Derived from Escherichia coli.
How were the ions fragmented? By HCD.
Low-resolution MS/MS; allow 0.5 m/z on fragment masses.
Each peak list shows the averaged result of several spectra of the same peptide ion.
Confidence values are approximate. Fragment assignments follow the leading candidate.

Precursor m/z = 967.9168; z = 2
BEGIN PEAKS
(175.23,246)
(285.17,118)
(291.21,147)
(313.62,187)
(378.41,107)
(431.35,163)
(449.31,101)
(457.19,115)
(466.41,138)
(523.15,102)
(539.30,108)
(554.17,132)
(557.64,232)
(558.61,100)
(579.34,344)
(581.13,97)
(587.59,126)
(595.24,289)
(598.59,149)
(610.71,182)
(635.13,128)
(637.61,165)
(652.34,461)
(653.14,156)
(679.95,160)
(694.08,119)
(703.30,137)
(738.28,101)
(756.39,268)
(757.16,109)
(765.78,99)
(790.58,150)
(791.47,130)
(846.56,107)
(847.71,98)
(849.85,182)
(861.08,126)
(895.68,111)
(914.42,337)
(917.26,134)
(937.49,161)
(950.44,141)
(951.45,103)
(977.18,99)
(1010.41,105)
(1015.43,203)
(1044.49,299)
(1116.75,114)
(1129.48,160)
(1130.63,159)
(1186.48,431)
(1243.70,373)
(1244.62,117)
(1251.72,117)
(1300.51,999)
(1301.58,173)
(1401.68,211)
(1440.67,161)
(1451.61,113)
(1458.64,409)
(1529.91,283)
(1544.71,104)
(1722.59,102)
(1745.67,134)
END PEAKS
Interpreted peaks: 175.23 = y1 | 285.17 = y2-H2O | 291.21 = a4 | 449.31 = a6 or y3-NH3 | 466.41 = y3 | 595.24 = y4 | 635.13 = b8 | 652.34 = y5 | 914.42 = y7 | 1015.43 = y8 | 1129.48 = y9 | 1186.48 = y10 | 1243.70 = y11 | 1244.62 = y11 13C | 1300.51 = y12 | 1301.58 = y12 13C | 1401.68 = y13 | 1440.67 = y14-H2O | 1451.61 = b17-H2O | 1458.64 = y14 | 1529.91 = y15 | 1745.67 = y17-H2O
Interpretation: GGGFSAGTGGGNTFDGEYQR (confident, 99%)
Mods: none; Calculated monoisotopic mass: 1933.8191 Da; Explained intensity: 49%; Cleavages seen: 13 of 19; Protein match: UPF0716 protein FxsA (fxsA, P37147); Location: 123-142; Protein's organism: Escherichia coli; Order not fixed by the main ion series: G1-S5, F14-D15, Y18-Q19